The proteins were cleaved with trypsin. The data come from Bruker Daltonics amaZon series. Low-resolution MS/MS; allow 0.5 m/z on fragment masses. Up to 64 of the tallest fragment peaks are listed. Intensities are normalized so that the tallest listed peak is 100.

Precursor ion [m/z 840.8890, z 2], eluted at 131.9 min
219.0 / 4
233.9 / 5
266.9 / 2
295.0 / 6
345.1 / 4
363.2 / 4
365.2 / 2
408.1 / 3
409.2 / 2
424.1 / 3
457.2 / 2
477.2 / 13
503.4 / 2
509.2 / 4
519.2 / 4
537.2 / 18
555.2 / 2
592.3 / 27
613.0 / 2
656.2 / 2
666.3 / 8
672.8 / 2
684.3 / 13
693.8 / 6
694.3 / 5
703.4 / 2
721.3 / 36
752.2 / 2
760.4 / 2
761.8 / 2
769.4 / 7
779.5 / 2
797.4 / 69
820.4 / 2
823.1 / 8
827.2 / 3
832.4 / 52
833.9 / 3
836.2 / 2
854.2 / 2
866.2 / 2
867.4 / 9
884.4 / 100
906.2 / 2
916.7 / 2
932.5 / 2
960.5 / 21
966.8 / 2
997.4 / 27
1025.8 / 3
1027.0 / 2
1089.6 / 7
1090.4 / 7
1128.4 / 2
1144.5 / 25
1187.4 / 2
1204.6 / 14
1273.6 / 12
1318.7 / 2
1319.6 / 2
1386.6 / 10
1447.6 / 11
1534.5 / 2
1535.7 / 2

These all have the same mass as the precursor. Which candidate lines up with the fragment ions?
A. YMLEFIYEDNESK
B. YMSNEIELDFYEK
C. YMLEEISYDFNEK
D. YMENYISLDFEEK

A, peptide YMLEFIYEDNESK. Looking at matched b and y ions, we get 22 for A, 6 for B, 11 for C and 6 for D.

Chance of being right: 0.99
Assigned peaks: 295.0 -> b2, 345.1 -> y3-18, 363.2 -> y3, 408.1 -> b3, 477.2 -> y4, 509.2 -> a4, 519.2 -> b4-18, 537.2 -> b4, 592.3 -> y5, 666.3 -> b5-18, 684.3 -> b5, 693.8 -> y11^2, 703.4 -> y6-18, 721.3 -> y6, 769.4 -> a6, 779.5 -> b6-18, 797.4 -> b6, 832.4 -> precursor-18^2, 866.2 -> y7-18, 867.4 -> y7-17, 884.4 -> y7, 932.5 -> a7, 960.5 -> b7, 997.4 -> y8, 1089.6 -> b8, 1144.5 -> y9, 1204.6 -> b9, 1273.6 -> y10, 1318.7 -> b10, 1319.6 -> b10 isotope, 1386.6 -> y11, 1447.6 -> b11